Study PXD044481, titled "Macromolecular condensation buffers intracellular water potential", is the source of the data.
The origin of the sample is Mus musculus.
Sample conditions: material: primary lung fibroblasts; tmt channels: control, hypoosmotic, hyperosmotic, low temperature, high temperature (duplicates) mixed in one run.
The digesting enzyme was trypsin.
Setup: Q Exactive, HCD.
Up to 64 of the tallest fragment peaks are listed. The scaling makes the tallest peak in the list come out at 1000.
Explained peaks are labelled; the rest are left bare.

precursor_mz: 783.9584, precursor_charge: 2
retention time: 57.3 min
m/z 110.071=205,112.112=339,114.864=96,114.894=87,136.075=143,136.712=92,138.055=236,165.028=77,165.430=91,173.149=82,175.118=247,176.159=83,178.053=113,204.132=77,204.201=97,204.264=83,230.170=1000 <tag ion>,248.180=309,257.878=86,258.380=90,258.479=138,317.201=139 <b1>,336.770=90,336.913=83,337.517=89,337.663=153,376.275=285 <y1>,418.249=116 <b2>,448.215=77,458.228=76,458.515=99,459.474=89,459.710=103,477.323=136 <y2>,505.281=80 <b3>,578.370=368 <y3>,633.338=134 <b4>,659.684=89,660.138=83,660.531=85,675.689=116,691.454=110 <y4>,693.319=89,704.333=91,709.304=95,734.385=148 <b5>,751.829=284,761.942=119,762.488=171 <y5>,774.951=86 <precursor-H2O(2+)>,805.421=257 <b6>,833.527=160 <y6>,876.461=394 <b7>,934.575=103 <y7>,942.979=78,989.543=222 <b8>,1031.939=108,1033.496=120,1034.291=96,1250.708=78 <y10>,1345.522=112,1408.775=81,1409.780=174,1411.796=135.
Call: [TMT6plex]-STSQTAAITTK[TMT6plex] 0.99
Modified residues: a TMT 6/10/11-plex tag on the N-terminus and a TMT 6/10/11-plex tag on K11
Chemical formula: C61[13C]8H121N15[15N]2O23
Calculated mass: 1565.9030 Da
Error: -0.5 ppm
Explained intensity: 42%
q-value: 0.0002
From protein: Serine/threonine-protein phosphatase 4 regulatory subunit 3A (Ppp4r3a, Q6P2K6)
Protein positions: 774-784
Species: Mus musculus
Measured neutral mass: 1565.902 Da